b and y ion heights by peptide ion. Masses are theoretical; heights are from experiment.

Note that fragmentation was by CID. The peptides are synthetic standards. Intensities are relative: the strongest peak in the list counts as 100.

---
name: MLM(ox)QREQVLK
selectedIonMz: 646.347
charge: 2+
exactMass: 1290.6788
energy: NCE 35
msms:
- productMz: 260.197
  ab: 29
  assignment: "y2"
- productMz: 467.218
  ab: 43
  assignment: "b7++"
- productMz: 487.324
  ab: 14
  assignment: "y4"
- productMz: 516.752
  ab: 43
  assignment: "b8++"
- productMz: 524.284
  ab: 29
  assignment: "y8++"
- productMz: 580.826
  ab: 29
  assignment: "y9++"
- productMz: 616.366
  ab: 57
  assignment: "y5"
- productMz: 805.370
  ab: 29
  assignment: "b6"
- productMz: 933.428
  ab: 29
  assignment: "b7"
- productMz: 1032.496
  ab: 86
  assignment: "b8"
- productMz: 1145.581
  ab: 100
  assignment: "b9"

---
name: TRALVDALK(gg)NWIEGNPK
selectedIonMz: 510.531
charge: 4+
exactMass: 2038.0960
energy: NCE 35
msms:
- productMz: 244.166
  ab: 2
  assignment: "y2"
- productMz: 258.156
  ab: 2
  assignment: "b2"
- productMz: 271.176
  ab: 5
  assignment: "b5++"
- productMz: 272.640
  ab: 2
  assignment: "y5++"
- productMz: 328.690
  ab: 6
  assignment: "b6++"
- productMz: 329.193
  ab: 11
  assignment: "b3"
- productMz: 358.208
  ab: 2
  assignment: "y3"
- productMz: 364.208
  ab: 12
  assignment: "b7++"
- productMz: 399.563
  ab: 1
  assignment: "b10+++"
- productMz: 400.544
  ab: 1
  assignment: "y9+++"
- productMz: 415.230
  ab: 14
  assignment: "y4"
- productMz: 420.751
  ab: 14
  assignment: "b8++"
- productMz: 422.222
  ab: 8
  assignment: "y7++"
- productMz: 438.238
  ab: 3
  assignment: "y10+++"
- productMz: 442.277
  ab: 14
  assignment: "b4"
- productMz: 461.917
  ab: 32
  assignment: "y11+++"
- productMz: 479.243
  ab: 15
  assignment: "y8++"
- productMz: 499.284
  ab: 51
  assignment: "b12+++"
- productMz: 500.260
  ab: 16
  assignment: "y12+++"
- productMz: 533.283
  ab: 4
  assignment: "y13+++"
- productMz: 541.346
  ab: 25
  assignment: "b5"
- productMz: 542.298
  ab: 19
  assignment: "b13+++"
- productMz: 544.273
  ab: 100
  assignment: "y5"
- productMz: 561.306
  ab: 1
  assignment: "b14+++"
- productMz: 570.977
  ab: 1
  assignment: "y14+++"
- productMz: 598.841
  ab: 9
  assignment: "b10++"
- productMz: 599.320
  ab: 5
  assignment: "b15+++"
- productMz: 600.312
  ab: 72
  assignment: "y9++"
- productMz: 631.671
  ab: 1
  assignment: "b16+++"
- productMz: 646.690
  ab: 1
  assignment: "y16+++"
- productMz: 656.373
  ab: 28
  assignment: "b6"
- productMz: 657.357
  ab: 39
  assignment: "y6"
- productMz: 692.373
  ab: 73
  assignment: "y11++"
- productMz: 727.410
  ab: 13
  assignment: "b7"
- productMz: 748.423
  ab: 7
  assignment: "b12++"
- productMz: 749.886
  ab: 18
  assignment: "y12++"
- productMz: 840.494
  ab: 3
  assignment: "b8"
- productMz: 841.455
  ab: 2
  assignment: "b14++"
- productMz: 891.481
  ab: 1
  assignment: "y15++"

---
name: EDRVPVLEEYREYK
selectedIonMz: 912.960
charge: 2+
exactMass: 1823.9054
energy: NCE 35
msms:
- productMz: 401.178
  ab: 6
  assignment: "b3"
- productMz: 500.246
  ab: 3
  assignment: "b4"
- productMz: 595.320
  ab: 1
  assignment: "y4"
- productMz: 693.854
  ab: 8
  assignment: "b11++"
- productMz: 696.367
  ab: 2
  assignment: "b6"
- productMz: 712.875
  ab: 2
  assignment: "y11++"
- productMz: 758.383
  ab: 28
  assignment: "y5"
- productMz: 790.925
  ab: 55
  assignment: "y12++"
- productMz: 809.452
  ab: 5
  assignment: "b7"
- productMz: 839.907
  ab: 33
  assignment: "b13++"
- productMz: 848.439
  ab: 100
  assignment: "y13++"
- productMz: 887.426
  ab: 9
  assignment: "y6"
- productMz: 938.494
  ab: 9
  assignment: "b8"
- productMz: 1016.468
  ab: 1
  assignment: "y7"
- productMz: 1067.537
  ab: 18
  assignment: "b9"
- productMz: 1129.552
  ab: 3
  assignment: "y8"
- productMz: 1230.600
  ab: 1
  assignment: "b10"
- productMz: 1325.674
  ab: 10
  assignment: "y10"
- productMz: 1424.742
  ab: 5
  assignment: "y11"

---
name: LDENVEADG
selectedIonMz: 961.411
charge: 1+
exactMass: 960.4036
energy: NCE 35
msms:
- productMz: 391.146
  ab: 2
  assignment: "y4"
- productMz: 472.204
  ab: 4
  assignment: "b4"
- productMz: 490.214
  ab: 4
  assignment: "y5"
- productMz: 571.272
  ab: 43
  assignment: "b5"
- productMz: 604.257
  ab: 4
  assignment: "y6"
- productMz: 700.315
  ab: 33
  assignment: "b6"
- productMz: 733.300
  ab: 4
  assignment: "y7"
- productMz: 771.352
  ab: 47
  assignment: "b7"
- productMz: 886.379
  ab: 100
  assignment: "b8"

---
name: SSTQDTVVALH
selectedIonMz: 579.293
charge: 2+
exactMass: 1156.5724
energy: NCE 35
msms:
- productMz: 175.071
  ab: 1
  assignment: "b2"
- productMz: 269.161
  ab: 7
  assignment: "y2"
- productMz: 276.119
  ab: 2
  assignment: "b3"
- productMz: 340.198
  ab: 40
  assignment: "y3"
- productMz: 404.178
  ab: 6
  assignment: "b4"
- productMz: 439.266
  ab: 49
  assignment: "y4"
- productMz: 441.738
  ab: 8
  assignment: "y8++"
- productMz: 492.261
  ab: 100
  assignment: "y9++"
- productMz: 519.205
  ab: 16
  assignment: "b5"
- productMz: 535.777
  ab: 8
  assignment: "y10++"
- productMz: 538.335
  ab: 22
  assignment: "y5"
- productMz: 620.252
  ab: 7
  assignment: "b6"
- productMz: 639.382
  ab: 34
  assignment: "y6"
- productMz: 719.321
  ab: 15
  assignment: "b7"
- productMz: 754.409
  ab: 59
  assignment: "y7"
- productMz: 818.389
  ab: 18
  assignment: "b8"
- productMz: 882.468
  ab: 25
  assignment: "y8"
- productMz: 889.426
  ab: 4
  assignment: "b9"
- productMz: 983.516
  ab: 10
  assignment: "y9"
- productMz: 1002.510
  ab: 6
  assignment: "b10"

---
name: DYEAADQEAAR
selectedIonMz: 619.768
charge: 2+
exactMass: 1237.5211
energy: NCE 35
msms:
- productMz: 175.119
  ab: 1
  assignment: "y1"
- productMz: 246.156
  ab: 11
  assignment: "y2"
- productMz: 279.098
  ab: 34
  assignment: "b2"
- productMz: 317.193
  ab: 18
  assignment: "y3"
- productMz: 380.683
  ab: 3
  assignment: "y7++"
- productMz: 408.140
  ab: 22
  assignment: "b3"
- productMz: 416.201
  ab: 2
  assignment: "y8++"
- productMz: 446.236
  ab: 22
  assignment: "y4"
- productMz: 479.177
  ab: 34
  assignment: "b4"
- productMz: 480.723
  ab: 17
  assignment: "y9++"
- productMz: 550.214
  ab: 23
  assignment: "b5"
- productMz: 562.254
  ab: 1
  assignment: "y10++"
- productMz: 574.294
  ab: 32
  assignment: "y5"
- productMz: 665.241
  ab: 15
  assignment: "b6"
- productMz: 689.321
  ab: 84
  assignment: "y6"
- productMz: 760.358
  ab: 100
  assignment: "y7"
- productMz: 793.300
  ab: 9
  assignment: "b7"
- productMz: 831.396
  ab: 59
  assignment: "y8"
- productMz: 922.342
  ab: 10
  assignment: "b8"
- productMz: 960.438
  ab: 37
  assignment: "y9"
- productMz: 993.380
  ab: 8
  assignment: "b9"
- productMz: 1064.417
  ab: 11
  assignment: "b10"

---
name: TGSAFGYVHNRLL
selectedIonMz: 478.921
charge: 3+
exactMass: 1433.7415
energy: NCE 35
msms:
- productMz: 159.076
  ab: 14
  assignment: "b2"
- productMz: 246.108
  ab: 6
  assignment: "b3"
- productMz: 317.146
  ab: 3
  assignment: "b4"
- productMz: 326.698
  ab: 9
  assignment: "y5++"
- productMz: 376.232
  ab: 3
  assignment: "y6++"
- productMz: 460.717
  ab: 3
  assignment: "b9++"
- productMz: 464.214
  ab: 3
  assignment: "b5"
- productMz: 486.275
  ab: 37
  assignment: "y8++"
- productMz: 515.330
  ab: 6
  assignment: "y4"
- productMz: 559.809
  ab: 77
  assignment: "y9++"
- productMz: 595.327
  ab: 49
  assignment: "y10++"
- productMz: 595.789
  ab: 37
  assignment: "b11++"
- productMz: 638.844
  ab: 100
  assignment: "y11++"
- productMz: 652.389
  ab: 9
  assignment: "y5"
- productMz: 667.354
  ab: 26
  assignment: "y12++"

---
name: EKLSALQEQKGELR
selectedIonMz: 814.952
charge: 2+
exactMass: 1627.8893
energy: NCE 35
msms:
- productMz: 258.145
  ab: 9
  assignment: "b2"
- productMz: 288.203
  ab: 50
  assignment: "y2"
- productMz: 371.229
  ab: 24
  assignment: "b3"
- productMz: 385.724
  ab: 7
  assignment: "b7++"
- productMz: 417.246
  ab: 11
  assignment: "y3"
- productMz: 450.245
  ab: 2
  assignment: "b8++"
- productMz: 458.261
  ab: 7
  assignment: "b4"
- productMz: 474.267
  ab: 57
  assignment: "y4"
- productMz: 494.265
  ab: 11
  assignment: "y8++"
- productMz: 514.275
  ab: 9
  assignment: "b9++"
- productMz: 529.298
  ab: 17
  assignment: "b5"
- productMz: 550.807
  ab: 13
  assignment: "y9++"
- productMz: 586.325
  ab: 15
  assignment: "y10++"
- productMz: 602.362
  ab: 43
  assignment: "y5"
- productMz: 629.841
  ab: 65
  assignment: "y11++"
- productMz: 642.382
  ab: 13
  assignment: "b6"
- productMz: 671.354
  ab: 7
  assignment: "b12++"
- productMz: 686.383
  ab: 76
  assignment: "y12++"
- productMz: 727.896
  ab: 4
  assignment: "b13++"
- productMz: 730.421
  ab: 61
  assignment: "y6"
- productMz: 750.431
  ab: 76
  assignment: "y13++"
- productMz: 770.441
  ab: 48
  assignment: "b7"
- productMz: 859.463
  ab: 100
  assignment: "y7"
- productMz: 899.483
  ab: 26
  assignment: "b8"
- productMz: 987.522
  ab: 98
  assignment: "y8"
- productMz: 1027.542
  ab: 17
  assignment: "b9"
- productMz: 1100.606
  ab: 80
  assignment: "y9"
- productMz: 1155.637
  ab: 26
  assignment: "b10"
- productMz: 1171.643
  ab: 50
  assignment: "y10"
- productMz: 1212.658
  ab: 9
  assignment: "b11"
- productMz: 1258.675
  ab: 67
  assignment: "y11"
- productMz: 1341.701
  ab: 41
  assignment: "b12"
- productMz: 1371.759
  ab: 26
  assignment: "y12"
- productMz: 1454.785
  ab: 17
  assignment: "b13"

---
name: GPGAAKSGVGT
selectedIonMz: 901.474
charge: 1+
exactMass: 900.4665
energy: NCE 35
msms:
- productMz: 283.140
  ab: 1
  assignment: "b4"
- productMz: 354.177
  ab: 10
  assignment: "b5"
- productMz: 482.272
  ab: 16
  assignment: "b6"
- productMz: 548.304
  ab: 13
  assignment: "y6"
- productMz: 569.304
  ab: 11
  assignment: "b7"
- productMz: 619.341
  ab: 9
  assignment: "y7"
- productMz: 626.326
  ab: 10
  assignment: "b8"
- productMz: 690.378
  ab: 5
  assignment: "y8"
- productMz: 725.394
  ab: 100
  assignment: "b9"
- productMz: 747.400
  ab: 17
  assignment: "y9"
- productMz: 782.416
  ab: 31
  assignment: "b10"
- productMz: 844.452
  ab: 1
  assignment: "y10"

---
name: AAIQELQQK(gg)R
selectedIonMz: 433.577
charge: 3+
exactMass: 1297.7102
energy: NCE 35
msms:
- productMz: 143.081
  ab: 7
  assignment: "b2"
- productMz: 175.119
  ab: 2
  assignment: "y1"
- productMz: 256.166
  ab: 5
  assignment: "b3"
- productMz: 273.161
  ab: 2
  assignment: "y3++"
- productMz: 337.191
  ab: 7
  assignment: "y4++"
- productMz: 384.224
  ab: 3
  assignment: "b4"
- productMz: 393.733
  ab: 6
  assignment: "y5++"
- productMz: 417.257
  ab: 8
  assignment: "y2"
- productMz: 458.254
  ab: 11
  assignment: "y6++"
- productMz: 513.267
  ab: 11
  assignment: "b5"
- productMz: 522.283
  ab: 28
  assignment: "y7++"
- productMz: 545.315
  ab: 16
  assignment: "y3"
- productMz: 578.825
  ab: 100
  assignment: "y8++"
- productMz: 614.344
  ab: 13
  assignment: "y9++"
- productMz: 626.351
  ab: 5
  assignment: "b6"
- productMz: 673.374
  ab: 3
  assignment: "y4"
- productMz: 754.409
  ab: 1
  assignment: "b7"
- productMz: 915.501
  ab: 1
  assignment: "y6"

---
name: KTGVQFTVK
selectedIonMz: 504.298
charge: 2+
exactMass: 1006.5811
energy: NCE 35
msms:
- productMz: 147.113
  ab: 4
  assignment: "y1"
- productMz: 230.150
  ab: 4
  assignment: "b2"
- productMz: 246.181
  ab: 2
  assignment: "y2"
- productMz: 347.229
  ab: 4
  assignment: "y3"
- productMz: 386.240
  ab: 2
  assignment: "b4"
- productMz: 440.250
  ab: 11
  assignment: "y8++"
- productMz: 494.297
  ab: 9
  assignment: "y4"
- productMz: 622.356
  ab: 9
  assignment: "y5"
- productMz: 661.367
  ab: 4
  assignment: "b6"
- productMz: 721.424
  ab: 2
  assignment: "y6"
- productMz: 762.414
  ab: 4
  assignment: "b7"
- productMz: 778.446
  ab: 44
  assignment: "y7"
- productMz: 861.483
  ab: 36
  assignment: "b8"
- productMz: 879.493
  ab: 100
  assignment: "y8"

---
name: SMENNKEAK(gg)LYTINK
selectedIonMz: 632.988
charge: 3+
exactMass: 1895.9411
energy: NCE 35
msms:
- productMz: 219.080
  ab: 10
  assignment: "b2"
- productMz: 261.156
  ab: 14
  assignment: "y2"
- productMz: 348.122
  ab: 7
  assignment: "b3"
- productMz: 352.655
  ab: 2
  assignment: "b6++"
- productMz: 374.240
  ab: 10
  assignment: "y3"
- productMz: 376.221
  ab: 2
  assignment: "y6++"
- productMz: 417.177
  ab: 2
  assignment: "b7++"
- productMz: 462.165
  ab: 3
  assignment: "b4"
- productMz: 475.287
  ab: 33
  assignment: "y4"
- productMz: 497.290
  ab: 20
  assignment: "y7++"
- productMz: 532.809
  ab: 19
  assignment: "y8++"
- productMz: 573.764
  ab: 42
  assignment: "b9++"
- productMz: 576.208
  ab: 7
  assignment: "b5"
- productMz: 638.351
  ab: 17
  assignment: "y5"
- productMz: 661.377
  ab: 7
  assignment: "y10++"
- productMz: 704.303
  ab: 8
  assignment: "b6"
- productMz: 711.838
  ab: 20
  assignment: "b11++"
- productMz: 718.399
  ab: 18
  assignment: "y11++"
- productMz: 751.435
  ab: 54
  assignment: "y6"
- productMz: 762.362
  ab: 12
  assignment: "b12++"
- productMz: 775.420
  ab: 62
  assignment: "y12++"
- productMz: 818.904
  ab: 10
  assignment: "b13++"
- productMz: 833.346
  ab: 8
  assignment: "b7"
- productMz: 839.942
  ab: 100
  assignment: "y13++"
- productMz: 875.925
  ab: 16
  assignment: "b14++"
- productMz: 904.383
  ab: 20
  assignment: "b8"
- productMz: 905.462
  ab: 10
  assignment: "y14++"
- productMz: 993.573
  ab: 3
  assignment: "y7"
- productMz: 1064.610
  ab: 2
  assignment: "y8"
- productMz: 1193.652
  ab: 1
  assignment: "y9"